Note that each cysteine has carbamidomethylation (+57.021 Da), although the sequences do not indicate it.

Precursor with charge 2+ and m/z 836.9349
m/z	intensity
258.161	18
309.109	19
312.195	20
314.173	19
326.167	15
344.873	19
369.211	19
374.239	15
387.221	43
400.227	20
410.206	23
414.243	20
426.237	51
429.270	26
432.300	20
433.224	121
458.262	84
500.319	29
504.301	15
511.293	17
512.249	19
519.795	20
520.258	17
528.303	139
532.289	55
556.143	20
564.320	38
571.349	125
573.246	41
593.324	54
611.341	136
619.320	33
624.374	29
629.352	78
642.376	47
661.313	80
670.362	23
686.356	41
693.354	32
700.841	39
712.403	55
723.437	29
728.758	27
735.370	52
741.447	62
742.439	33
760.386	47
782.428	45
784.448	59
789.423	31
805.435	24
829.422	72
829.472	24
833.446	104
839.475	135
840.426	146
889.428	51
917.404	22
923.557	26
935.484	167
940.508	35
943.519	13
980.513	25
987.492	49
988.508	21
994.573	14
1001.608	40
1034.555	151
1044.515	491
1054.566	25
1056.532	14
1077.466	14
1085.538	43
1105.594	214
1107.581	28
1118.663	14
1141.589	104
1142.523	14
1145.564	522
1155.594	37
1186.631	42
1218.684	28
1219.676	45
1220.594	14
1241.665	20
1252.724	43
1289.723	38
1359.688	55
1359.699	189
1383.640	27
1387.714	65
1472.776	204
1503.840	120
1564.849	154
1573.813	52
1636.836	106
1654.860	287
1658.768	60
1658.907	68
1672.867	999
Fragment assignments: 314.173 b3 | 429.270 internal LK(+86.04)T | 528.303 b4 | 564.320 y5 | 611.341 b5-H2O | 629.352 b5 | 693.354 y6 | 833.446 b7 | 840.426 y7 | 980.513 b8 | 987.492 y8 | 1044.515 y9 | 1145.564 y10 | 1359.699 y11 | 1472.776 y12 | 1672.867 parent
Candidate peptides:
1. EALK(+86.04)TGFFEFQAAK - 0.90
Mods: hydroxyisobutyrylation on K4
Elemental formula: C79H117N17O23
Calculated monoisotopic mass: 1671.8508 Da
Mass error: +2.6 ppm
Matched intensity: 43%
Cleavages seen: 8 of 13
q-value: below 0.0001
Protein: Leucine--tRNA ligase, cytoplasmic (Lars1, Q8BMJ2)
Position in protein: 821-834
Precursor neutral mass: 1671.855 Da
Order not fixed by the main ion series: E1-A2, F10-K14

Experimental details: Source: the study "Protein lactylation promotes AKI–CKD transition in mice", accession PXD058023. The sample comes from Mus musculus. Recorded for this sample: material: kidney. For digestion, trypsin was used. The instrument was timsTOF Pro. Fragment peaks have been charge-reduced to 1+ wherever their charge could be determined.